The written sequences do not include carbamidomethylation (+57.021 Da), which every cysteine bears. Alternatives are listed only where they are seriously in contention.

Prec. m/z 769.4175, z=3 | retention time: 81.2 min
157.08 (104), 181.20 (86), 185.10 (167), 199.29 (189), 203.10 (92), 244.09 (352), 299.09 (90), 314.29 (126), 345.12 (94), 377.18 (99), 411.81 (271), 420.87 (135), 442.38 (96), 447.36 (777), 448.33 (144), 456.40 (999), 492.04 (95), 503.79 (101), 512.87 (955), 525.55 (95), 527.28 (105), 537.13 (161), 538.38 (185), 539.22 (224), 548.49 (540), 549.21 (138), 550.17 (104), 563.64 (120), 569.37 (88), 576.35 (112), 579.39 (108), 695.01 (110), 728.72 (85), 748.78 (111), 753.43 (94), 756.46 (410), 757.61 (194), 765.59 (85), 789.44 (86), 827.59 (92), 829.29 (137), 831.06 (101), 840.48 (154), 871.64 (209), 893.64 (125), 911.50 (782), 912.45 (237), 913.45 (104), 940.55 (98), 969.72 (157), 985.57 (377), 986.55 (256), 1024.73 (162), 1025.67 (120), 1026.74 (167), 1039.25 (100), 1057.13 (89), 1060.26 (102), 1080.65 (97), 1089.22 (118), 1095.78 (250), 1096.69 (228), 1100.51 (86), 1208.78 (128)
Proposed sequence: RGISLPESALALLNDPANETPK
Probability: 0.99
Alternative assignments: none
Chemical formula: C100H168N28O34
Precursor error: +1.3 ppm
Explained intensity: 54%
Bonds covered: 12 of 21
Residues the ladder does not order: R1-L5, P6-E7, P16-E19, P21-K22
Peak annotations:
244.09  y2
345.12  y3
420.87  b8^2
456.40  b9^2
512.87  b10^2
527.28  b5
548.49  b11^2
753.43  b7
756.46  y7
757.61  y7 iso1
840.48  b8
871.64  y8
893.64  b9-H2O
911.50  b9
912.45  b9 iso1
985.57  y9
986.55  y9 iso1
1024.73  b10
1025.67  b10 iso1
1080.65  b21^2 or y10-H2O
1095.78  b11
1208.78  b12

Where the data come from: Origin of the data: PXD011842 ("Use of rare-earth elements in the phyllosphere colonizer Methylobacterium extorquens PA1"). Source species: Methylorubrum extorquens PA1. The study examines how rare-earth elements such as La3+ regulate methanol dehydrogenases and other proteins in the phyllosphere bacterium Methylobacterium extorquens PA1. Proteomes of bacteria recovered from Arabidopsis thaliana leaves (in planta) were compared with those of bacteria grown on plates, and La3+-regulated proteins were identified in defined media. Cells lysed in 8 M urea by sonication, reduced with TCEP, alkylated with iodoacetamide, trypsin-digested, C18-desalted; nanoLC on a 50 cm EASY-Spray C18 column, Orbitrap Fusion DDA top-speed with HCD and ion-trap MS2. Digestion was done with trypsin. Acquisition: HCD on Orbitrap Fusion. Fragment m/z values are accurate only to about 0.5.